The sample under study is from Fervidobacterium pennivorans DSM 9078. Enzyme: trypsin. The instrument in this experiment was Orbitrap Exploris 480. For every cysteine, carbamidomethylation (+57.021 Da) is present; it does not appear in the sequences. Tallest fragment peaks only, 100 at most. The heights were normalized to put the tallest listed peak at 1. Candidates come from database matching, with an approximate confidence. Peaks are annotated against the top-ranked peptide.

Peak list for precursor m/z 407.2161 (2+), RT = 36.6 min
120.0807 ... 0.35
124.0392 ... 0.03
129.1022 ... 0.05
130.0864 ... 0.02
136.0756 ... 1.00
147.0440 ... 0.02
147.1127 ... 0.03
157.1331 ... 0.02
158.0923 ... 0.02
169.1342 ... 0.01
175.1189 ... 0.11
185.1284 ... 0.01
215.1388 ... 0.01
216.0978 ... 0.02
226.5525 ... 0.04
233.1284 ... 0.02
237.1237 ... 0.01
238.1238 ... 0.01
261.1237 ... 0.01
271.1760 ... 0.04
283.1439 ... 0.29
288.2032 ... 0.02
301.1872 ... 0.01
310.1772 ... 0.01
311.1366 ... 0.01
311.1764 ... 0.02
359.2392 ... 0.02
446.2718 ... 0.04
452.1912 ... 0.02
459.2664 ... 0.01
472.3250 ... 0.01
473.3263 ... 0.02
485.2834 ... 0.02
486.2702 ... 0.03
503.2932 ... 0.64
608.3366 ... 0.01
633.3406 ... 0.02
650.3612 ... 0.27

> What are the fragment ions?
175.12 is y1; 288.20 is y2; 446.27 is y4; 503.29 is y5; 650.36 is y6; 311.14 is b2; 158.09 is y1-17; 271.18 is y2-17; 485.28 is y5-18; 486.27 is y5-17; 633.34 is y6-17; 283.14 is a2; 215.14 is TL internal; 216.10 is GGT internal; 120.08 is imm F; 136.08 is imm Y

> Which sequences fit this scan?
YFGGTLR
Estimated confidence: firm, 99%
Also possible: none

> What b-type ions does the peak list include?
b2.